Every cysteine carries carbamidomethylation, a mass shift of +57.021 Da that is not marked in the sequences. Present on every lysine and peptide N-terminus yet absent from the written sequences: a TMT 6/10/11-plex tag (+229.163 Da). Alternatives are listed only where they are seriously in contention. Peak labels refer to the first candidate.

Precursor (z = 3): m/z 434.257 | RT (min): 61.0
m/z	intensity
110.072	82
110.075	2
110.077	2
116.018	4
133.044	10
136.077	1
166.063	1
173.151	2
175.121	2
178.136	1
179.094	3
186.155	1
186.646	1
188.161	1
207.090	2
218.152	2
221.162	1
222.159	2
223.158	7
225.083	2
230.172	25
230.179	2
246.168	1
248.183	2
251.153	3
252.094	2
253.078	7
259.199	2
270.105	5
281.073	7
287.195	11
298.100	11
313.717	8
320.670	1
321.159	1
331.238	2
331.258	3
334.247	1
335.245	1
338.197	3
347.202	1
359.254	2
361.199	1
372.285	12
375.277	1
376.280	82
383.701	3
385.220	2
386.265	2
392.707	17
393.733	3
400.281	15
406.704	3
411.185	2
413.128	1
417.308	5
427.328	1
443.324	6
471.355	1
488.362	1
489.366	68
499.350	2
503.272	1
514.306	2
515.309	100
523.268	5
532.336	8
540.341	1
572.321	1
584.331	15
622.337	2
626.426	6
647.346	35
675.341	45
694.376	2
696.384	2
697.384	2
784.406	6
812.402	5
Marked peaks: 376.28 y1+ +K, 489.37 y2+ +I, 626.43 y3+ +H, 313.72 y3++, 393.73 y4++ +C, 287.20 b1+ +G, 400.28 b2+ +I, 515.31 b3+ +D, 675.34 b4+ +C, 812.40 b5+ +H, 406.70 b5++, 359.25 y1-NH3+, 471.36 y2-H2O+, 385.22 y4-NH3++, 259.20 a1+, 372.29 a2+, 647.35 a4+, 784.41 a5+, 223.16 internal-HI-CO, 251.15 internal-HI, 270.11 internal-CH-CO, 298.10 internal-CH, 411.19 internal-CHI, 413.13 internal-DCH, 110.07 H immonium, 133.04 C(cam) immonium, 230.17 whole tag
Possible identities:
* GIDCHIK (confidence 99%)
Modified residues: only the fixed ones
Calculated monoisotopic mass: 1299.7375 Da
Matched intensity: 79%
Observed mass: 1299.749 Da

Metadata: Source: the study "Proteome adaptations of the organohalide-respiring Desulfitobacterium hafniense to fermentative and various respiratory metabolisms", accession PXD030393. Sample source (organism): Desulfitobacterium hafniense DCB-2. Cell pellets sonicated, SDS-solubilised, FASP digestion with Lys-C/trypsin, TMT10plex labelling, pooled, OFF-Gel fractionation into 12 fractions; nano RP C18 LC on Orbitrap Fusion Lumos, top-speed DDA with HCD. Experimental condition: strain: DCB-2; material: cells; extract: OFF-Gel peptide fraction; fraction: 09. Digestion: trypsin. Run on Orbitrap Fusion Lumos, fragmented with HCD.